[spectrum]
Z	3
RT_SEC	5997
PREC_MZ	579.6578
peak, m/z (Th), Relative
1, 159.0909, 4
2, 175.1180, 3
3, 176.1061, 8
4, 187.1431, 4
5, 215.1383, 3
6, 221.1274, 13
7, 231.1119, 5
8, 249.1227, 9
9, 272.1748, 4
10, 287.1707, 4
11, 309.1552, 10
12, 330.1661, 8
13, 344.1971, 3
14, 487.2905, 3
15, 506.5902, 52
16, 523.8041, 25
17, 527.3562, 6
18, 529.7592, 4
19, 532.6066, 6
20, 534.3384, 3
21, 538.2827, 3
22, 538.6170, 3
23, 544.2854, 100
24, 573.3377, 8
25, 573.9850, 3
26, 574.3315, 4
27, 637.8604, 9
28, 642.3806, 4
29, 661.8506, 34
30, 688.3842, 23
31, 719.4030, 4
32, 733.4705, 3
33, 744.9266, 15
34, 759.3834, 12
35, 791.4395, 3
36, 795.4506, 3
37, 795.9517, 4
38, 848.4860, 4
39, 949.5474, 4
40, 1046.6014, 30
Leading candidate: FTITDLPTDAKIFVR
Assignment confidence: firm, 99%
PTMs: none
Theoretical neutral mass: 1735.9509 Da
Precursor error: +0.4 ppm
Matched intensity: 36%
Order not fixed by the main ion series: D5-L6, T8-D9, A10-K11, I12-V14
Peaks accounted for:
- y1, 175.1180
- a2, 221.1274
- b2-H2O, 231.1119
- b2, 249.1227
- int. ITD, 330.1661
- b3-H2O, 344.1971
- y9^2+, 523.8041
- y4, 534.3384
- precursor-NH3^3+, 573.9850
- y11^2+, 637.8604
- y12^2+, 688.3842
- y6, 733.4705
- y13^2+, 744.9266
- y14^2+, 795.4506
- y14^2+ M+1, 795.9517
- y8, 949.5474
- y9, 1046.6014

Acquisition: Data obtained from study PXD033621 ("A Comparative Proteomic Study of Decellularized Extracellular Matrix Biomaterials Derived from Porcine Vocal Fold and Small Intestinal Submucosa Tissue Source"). The sample was taken from Sus scrofa. Digestion was done with trypsin. The mass spectrometer was Orbitrap Fusion.